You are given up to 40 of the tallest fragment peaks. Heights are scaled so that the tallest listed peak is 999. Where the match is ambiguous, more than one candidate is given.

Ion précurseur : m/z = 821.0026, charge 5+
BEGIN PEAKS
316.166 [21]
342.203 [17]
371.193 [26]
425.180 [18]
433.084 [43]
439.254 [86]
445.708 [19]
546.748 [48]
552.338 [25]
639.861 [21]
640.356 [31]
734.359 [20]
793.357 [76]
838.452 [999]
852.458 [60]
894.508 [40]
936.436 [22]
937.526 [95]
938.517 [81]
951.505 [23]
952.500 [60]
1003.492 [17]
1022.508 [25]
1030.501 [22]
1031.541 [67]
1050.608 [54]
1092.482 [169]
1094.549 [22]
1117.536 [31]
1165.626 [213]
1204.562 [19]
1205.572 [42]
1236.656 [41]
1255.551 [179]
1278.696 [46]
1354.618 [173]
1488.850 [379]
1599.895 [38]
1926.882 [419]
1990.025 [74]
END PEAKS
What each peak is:
342.20  internal VIE
371.19  internal IEQ
439.25  internal PILD
552.34  internal PILDI
639.86  y(11)++
640.36  y(5)
793.36  b(6)
838.45  y(7)
894.51  y(16)++
937.53  y(8)
1022.51  y(19)-NH3++
1050.61  y(9)
1092.48  b(9)
1165.63  y(10)
1255.55  b(10)
1278.70  y(11)
1354.62  b(11)
1488.85  y(13)
1599.90  y(14)-NH3
1990.03  y(18)
Likeliest peptide: LLYEC[+57.0215]NPMAYVIEQAGGMASDGNQPILDIVPTSLHQR (0.90)
Modified residues: carbamidomethylation on C5 | Elemental formula: C178H282N48O57S3 | Monoisotopic mass: 4099.9806 Da | Error: -1.0 ppm | Share of listed intensity explained: 72% | Backbone bonds with an ion: 13 of 36 | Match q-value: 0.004 | Neutral mass: 4099.977 Da | Residues whose order the peaks leave open: L1-N6, P7-A9, I12-A19, S20-D21, G22-Q24, P25-I26, P31-T32, S33-R37

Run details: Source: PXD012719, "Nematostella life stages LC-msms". Organism: Nematostella vectensis. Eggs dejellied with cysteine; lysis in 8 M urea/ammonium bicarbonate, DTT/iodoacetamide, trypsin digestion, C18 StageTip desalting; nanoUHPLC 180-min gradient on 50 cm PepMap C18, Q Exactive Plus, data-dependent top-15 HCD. Enzyme: trypsin. The peak lists were processed by MaxQuant, which moves fragments of known charge to their 1+ m/z.